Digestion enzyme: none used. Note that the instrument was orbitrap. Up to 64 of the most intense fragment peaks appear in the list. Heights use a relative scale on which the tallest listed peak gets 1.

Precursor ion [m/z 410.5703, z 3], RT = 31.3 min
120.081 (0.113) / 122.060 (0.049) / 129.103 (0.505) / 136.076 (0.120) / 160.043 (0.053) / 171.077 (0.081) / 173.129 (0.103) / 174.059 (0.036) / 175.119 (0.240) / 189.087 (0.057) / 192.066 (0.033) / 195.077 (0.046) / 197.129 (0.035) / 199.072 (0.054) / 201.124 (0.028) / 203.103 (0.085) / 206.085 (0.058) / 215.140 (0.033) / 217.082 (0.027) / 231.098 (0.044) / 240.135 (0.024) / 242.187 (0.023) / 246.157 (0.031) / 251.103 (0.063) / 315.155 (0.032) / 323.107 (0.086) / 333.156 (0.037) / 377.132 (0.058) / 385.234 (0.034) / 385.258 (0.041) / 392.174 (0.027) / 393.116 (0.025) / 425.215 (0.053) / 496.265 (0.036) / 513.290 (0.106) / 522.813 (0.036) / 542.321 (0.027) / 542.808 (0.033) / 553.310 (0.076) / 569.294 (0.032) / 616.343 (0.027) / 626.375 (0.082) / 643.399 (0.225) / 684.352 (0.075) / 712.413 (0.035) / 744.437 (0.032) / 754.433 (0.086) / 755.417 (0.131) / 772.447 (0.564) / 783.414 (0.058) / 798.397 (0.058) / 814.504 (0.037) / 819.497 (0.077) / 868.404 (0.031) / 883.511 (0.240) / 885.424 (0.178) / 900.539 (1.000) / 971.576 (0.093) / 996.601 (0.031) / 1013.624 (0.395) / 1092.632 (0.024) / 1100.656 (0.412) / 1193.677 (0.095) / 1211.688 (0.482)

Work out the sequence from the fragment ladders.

In neutral form, the 3+ precursor at m/z 410.5703 has a mass of 1228.689 Da.

y series (read from the C-terminus; start 19.018, water plus a proton):
y1 175.119: +156.101 = R
y2 246.157: +71.038 = A
y(n) 643.399: +397.242 = a stretch of undetermined residues
y(n) 772.447: +129.048 = E
y(n) 900.539: +128.092 = K
y(n) 1013.624: +113.085 = L/I
y(n) 1100.656: +87.032 = S
MH+ exceeds the last y ion by 129.04, corresponding to E

That gives ESLKE[gap 397.242]AR; these steps do not settle the rest. I and L are not distinguished.

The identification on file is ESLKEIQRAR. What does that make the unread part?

The gap of 397.242 is IQR, calculated 397.244.
Calculated mass 1228.689 Da; observed 1228.689 Da.

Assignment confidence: 0.99
Annotation: 175.119 (y1) | 246.157 (y2) | 643.399 (y5) | 772.447 (y6) | 900.539 (y7) | 1013.624 (y8) | 1100.656 (y9) | 217.082 (b2) | 385.234 (y3-NH3) | 513.290 (y4-NH3) | 626.375 (y5-NH3) | 754.433 (y6-H2O) | 755.417 (y6-NH3) | 883.511 (y7-NH3) | 996.601 (y8-NH3) | 542.321 (y9-NH3++) | 199.072 (b2-H2O) | 569.294 (b5-H2O) | 189.087 (a2) | 173.129 (int SL-CO) | 201.124 (int SL) | 242.187 (int LK)